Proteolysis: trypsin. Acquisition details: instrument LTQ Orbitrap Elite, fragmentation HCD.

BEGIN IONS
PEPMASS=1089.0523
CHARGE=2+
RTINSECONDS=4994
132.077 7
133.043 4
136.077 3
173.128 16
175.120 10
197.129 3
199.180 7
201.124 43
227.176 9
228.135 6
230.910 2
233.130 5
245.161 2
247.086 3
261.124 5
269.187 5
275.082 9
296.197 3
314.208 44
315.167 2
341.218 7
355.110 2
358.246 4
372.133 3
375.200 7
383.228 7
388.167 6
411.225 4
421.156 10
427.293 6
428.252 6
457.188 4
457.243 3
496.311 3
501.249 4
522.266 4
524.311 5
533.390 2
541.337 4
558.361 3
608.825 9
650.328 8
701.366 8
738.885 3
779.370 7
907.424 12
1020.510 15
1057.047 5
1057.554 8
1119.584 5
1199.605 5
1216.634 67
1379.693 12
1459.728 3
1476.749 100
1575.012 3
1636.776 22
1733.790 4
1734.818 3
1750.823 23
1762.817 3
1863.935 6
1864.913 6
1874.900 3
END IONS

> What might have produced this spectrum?
SLLLNC(+57.02)PYPVLQEQFAER (0.99)

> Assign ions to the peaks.
133.043,immonium C(cam)
136.077,immonium Y
173.128,a2
175.120,y1
197.129,PV internal
199.180,LL-CO internal
201.124,b2
227.176,LL internal
228.135,LN internal
233.130,PY-CO internal
247.086,NC(+57.02)-CO internal
261.124,PY internal
275.082,NC(+57.02) internal
296.197,b3-H2O
314.208,b3
341.218,LLN internal
372.133,NC(+57.02)P internal
375.200,y3
388.167,LNC(+57.02) internal
421.156,C(+57.02)PY internal
427.293,b4
457.243,PYPV internal
501.249,LLNC(+57.02) internal
522.266,y4
524.311,b5-NH3
541.337,b5
608.825,y10++
650.328,y5
701.366,b6
738.885,y12++
779.370,y6
907.424,y7
1020.510,y8
1119.584,y9
1199.605,y10-NH3
1216.634,y10
1379.693,y11
1459.728,y12-NH3
1476.749,y12
1636.776,y13
1733.790,y14-NH3
1750.823,y14

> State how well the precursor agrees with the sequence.
Error -4.0 ppm vs. calculated m/z 1089.0566.

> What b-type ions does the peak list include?
b2, b3, b4, b5 and b6.